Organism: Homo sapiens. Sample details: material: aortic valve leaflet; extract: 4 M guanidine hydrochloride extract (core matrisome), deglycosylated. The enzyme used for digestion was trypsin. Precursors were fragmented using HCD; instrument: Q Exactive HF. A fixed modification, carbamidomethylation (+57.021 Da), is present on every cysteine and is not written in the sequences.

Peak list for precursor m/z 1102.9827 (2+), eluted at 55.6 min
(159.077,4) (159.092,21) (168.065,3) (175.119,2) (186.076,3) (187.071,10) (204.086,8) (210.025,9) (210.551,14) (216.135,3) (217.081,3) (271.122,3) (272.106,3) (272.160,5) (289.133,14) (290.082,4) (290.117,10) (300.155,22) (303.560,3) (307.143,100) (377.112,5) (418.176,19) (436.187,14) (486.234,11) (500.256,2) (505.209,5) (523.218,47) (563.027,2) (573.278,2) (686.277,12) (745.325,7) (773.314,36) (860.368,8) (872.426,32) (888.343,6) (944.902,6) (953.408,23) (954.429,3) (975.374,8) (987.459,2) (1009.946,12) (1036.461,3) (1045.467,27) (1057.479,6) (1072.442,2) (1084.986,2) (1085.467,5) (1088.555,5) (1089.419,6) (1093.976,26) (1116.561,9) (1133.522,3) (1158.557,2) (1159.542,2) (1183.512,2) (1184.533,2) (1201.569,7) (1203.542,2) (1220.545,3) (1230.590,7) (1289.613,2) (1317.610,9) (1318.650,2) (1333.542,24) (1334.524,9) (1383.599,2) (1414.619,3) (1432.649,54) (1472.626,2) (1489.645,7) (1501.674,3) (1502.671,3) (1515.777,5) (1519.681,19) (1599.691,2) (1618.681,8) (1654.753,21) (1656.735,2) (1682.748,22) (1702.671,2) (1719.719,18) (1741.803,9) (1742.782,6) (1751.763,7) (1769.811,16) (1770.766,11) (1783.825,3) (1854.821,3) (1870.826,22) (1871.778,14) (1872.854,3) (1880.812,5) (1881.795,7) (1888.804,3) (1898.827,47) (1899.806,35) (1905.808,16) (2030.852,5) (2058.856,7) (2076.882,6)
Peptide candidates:
#1 DAIWTERPFNSDSYSECK | 99%
Mods: only the fixed ones
Intensity explained: 77%
Cleavages seen: 16 of 17
Protein match: Target of Nesh-SH3 (ABI3BP, Q7Z7G0)
Residues: 939-956
Protein's organism: Homo sapiens
Precursor neutral mass: 2203.951 Da
Order not fixed by the main ion series: P8-F9
Marked peaks:
307.143	y(2)
1432.649	b(12)
1898.827	b(16)
523.218	y(4)
773.314	y(6)
872.426	b(7)
1045.467	y(17)^2
1093.976	p-H2O^2
1333.542	y(11)
953.408	y(15)^2
1870.826	a(16)
300.155	b(3)
1682.748	b(14)
159.092	immonium W
1654.753	a(14)
418.176	y(3)-H2O
1519.681	b(13)
1719.719	y(14)
1905.808	y(15)
289.133	y(2)-H2O
436.187	y(3)
686.277	y(5)
1009.946	y(16)^2
486.234	b(4)
187.071	b(2)
290.117	y(2)-NH3
1317.610	b(11)
975.374	y(8)
1618.681	y(13)
860.368	y(14)^2
745.325	y(12)^2
1489.645	y(12)
1230.590	b(10)
2058.856	b(17)
1881.795	b(16)-NH3
1751.763	b(15)-H2O
944.902	y(15)-NH3^2
888.343	y(7)
1089.419	y(9)
2030.852	a(17)
1880.812	b(16)-H2O
377.112	int(SEC)
272.160	a(3)
505.209	y(4)-H2O
159.077	a(2)
290.082	int(EC)
1036.461	y(17)-H2O^2
1502.671	b(13)-H2O 13C
1501.674	b(13)-H2O
217.081	int(SE)
573.278	int(WTER)
1472.626	y(12)-NH3